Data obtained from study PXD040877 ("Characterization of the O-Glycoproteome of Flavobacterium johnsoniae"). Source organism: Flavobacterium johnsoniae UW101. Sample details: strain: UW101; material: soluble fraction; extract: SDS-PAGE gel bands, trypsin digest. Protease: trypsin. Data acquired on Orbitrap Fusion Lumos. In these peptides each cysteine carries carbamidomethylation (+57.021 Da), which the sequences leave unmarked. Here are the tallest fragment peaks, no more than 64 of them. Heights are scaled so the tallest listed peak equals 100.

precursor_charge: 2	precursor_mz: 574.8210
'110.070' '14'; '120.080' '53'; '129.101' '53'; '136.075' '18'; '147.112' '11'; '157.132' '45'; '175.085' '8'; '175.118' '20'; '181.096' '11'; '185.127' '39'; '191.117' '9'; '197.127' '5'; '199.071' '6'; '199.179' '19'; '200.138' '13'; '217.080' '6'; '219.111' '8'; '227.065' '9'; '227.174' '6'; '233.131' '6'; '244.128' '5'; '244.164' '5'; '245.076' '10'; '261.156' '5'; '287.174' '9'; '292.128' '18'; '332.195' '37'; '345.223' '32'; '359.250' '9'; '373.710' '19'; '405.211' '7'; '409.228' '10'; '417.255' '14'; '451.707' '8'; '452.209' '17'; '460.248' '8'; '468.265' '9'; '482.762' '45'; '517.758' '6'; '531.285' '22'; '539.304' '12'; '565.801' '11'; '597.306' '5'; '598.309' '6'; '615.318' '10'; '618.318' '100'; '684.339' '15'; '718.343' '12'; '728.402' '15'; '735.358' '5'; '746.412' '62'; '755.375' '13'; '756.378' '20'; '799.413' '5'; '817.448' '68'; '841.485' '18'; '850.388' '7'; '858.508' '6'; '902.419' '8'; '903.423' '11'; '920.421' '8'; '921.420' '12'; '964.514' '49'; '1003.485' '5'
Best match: ALFAKSADAVR [0.99]
Mods: none
Theoretical neutral mass: 1147.6350 Da
Precursor mass error: -6.5 ppm
Matched intensity: 59%
Backbone bonds with an ion: 9 of 10
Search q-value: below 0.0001
Protein match: Malate dehydrogenase (mdh, A5FHP3)
Protein positions: 290-300
Taxon: Flavobacterium johnsoniae
Measured neutral mass: 1147.627 Da
Assigned peaks: y6 (618.32) | y8 (817.45) | y7 (746.41) | imm F (120.08) | y9 (964.51) | y9^2 (482.76) | a2 (157.13) | b2 (185.13) | b3 (332.20) | y3 (345.22) | y5 (531.29) | y1 (175.12) | y7^2 (373.71) | y7-H2O (728.40) | int AK (200.14) | y10^2 (539.30) | y8^2 (409.23) | int FA-CO (191.12) | y4 (460.25) | int FA (219.11) | int LF (261.16)